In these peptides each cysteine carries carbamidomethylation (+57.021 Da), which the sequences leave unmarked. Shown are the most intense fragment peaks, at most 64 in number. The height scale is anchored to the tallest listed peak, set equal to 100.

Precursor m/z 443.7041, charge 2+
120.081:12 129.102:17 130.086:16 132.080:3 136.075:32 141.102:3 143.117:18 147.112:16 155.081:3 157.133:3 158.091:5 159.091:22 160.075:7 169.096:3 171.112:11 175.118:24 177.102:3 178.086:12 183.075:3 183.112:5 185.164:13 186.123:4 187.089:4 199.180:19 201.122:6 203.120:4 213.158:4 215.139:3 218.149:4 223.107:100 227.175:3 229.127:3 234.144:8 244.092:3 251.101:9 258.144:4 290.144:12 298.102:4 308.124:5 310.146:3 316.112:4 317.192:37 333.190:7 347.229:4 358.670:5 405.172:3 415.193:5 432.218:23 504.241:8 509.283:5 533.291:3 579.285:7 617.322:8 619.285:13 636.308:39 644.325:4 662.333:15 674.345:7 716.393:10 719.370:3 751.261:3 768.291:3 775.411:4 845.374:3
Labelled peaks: 120.081 (immonium F), 136.075 (immonium Y), 158.091 (y1-NH3), 175.118 (y1), 223.107 (a2), 229.127 (y2-NH3), 251.101 (b2), 290.144 (y5++), 308.124 (b3), 310.146 (y6-NH3++), 317.192 (y3), 405.172 (internal-FN[+0.9840]AA), 415.193 (y4-NH3), 432.218 (y4), 579.285 (y5), 619.285 (y6-NH3), 636.308 (y6)
Ranking:
1. SYGFN[+0.9840]AAR, probability 99%
Elemental formula: C39H55N11O13
Theoretical neutral mass: 885.3981 Da
Error: -5.0 ppm
Cleavages seen: 5 of 7
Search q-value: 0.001
Protein: DNA mismatch repair protein Msh6 (Msh6, P54276)
Residues: 1295-1302
Measured neutral mass: 885.394 Da

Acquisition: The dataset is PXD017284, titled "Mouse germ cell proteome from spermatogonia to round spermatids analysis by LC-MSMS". The sample was prepared from Mus musculus. Recorded for this sample: material: male germ cells; fraction: fraction 1. Digestion was done with trypsin. Spectra were recorded on Q Exactive HF using HCD fragmentation.